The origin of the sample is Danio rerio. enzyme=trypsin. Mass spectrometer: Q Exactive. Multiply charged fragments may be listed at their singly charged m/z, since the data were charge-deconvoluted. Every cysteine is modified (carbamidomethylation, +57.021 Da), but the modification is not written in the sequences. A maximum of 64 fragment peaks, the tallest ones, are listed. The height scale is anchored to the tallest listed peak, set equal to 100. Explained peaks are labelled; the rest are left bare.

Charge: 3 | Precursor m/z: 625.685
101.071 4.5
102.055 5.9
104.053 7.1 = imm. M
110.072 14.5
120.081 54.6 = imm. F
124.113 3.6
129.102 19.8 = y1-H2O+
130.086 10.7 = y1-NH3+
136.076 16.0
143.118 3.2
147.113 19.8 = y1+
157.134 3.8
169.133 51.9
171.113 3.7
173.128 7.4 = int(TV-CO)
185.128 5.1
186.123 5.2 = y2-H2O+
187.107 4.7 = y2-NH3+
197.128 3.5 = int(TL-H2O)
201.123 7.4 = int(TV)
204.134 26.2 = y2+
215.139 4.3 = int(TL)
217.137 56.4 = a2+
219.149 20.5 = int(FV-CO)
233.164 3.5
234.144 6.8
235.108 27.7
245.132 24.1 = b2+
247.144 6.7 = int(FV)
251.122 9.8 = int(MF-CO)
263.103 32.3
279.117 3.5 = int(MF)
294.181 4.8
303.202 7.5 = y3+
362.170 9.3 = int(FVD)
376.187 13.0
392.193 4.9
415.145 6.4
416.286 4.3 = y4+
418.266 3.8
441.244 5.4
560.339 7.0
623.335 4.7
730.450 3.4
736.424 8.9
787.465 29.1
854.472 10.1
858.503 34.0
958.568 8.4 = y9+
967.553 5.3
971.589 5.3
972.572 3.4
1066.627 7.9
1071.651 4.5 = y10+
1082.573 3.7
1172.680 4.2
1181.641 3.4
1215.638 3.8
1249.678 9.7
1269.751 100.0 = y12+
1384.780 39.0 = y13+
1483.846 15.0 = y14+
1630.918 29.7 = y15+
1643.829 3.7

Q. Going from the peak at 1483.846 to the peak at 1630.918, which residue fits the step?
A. The gap equals 147.072 and corresponds to phenylalanine (F), which has a residue mass of 147.068.

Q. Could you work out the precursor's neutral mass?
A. 1874.033 Da; that is (m/z − 1.00728) times 3.

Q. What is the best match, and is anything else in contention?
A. IMFVDPTLTVRADIVGK
Reliability: 99%
Could also be: none found

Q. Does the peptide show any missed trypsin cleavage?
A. Yes; the enzyme missed 1, after R11.

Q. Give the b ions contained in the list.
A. b2.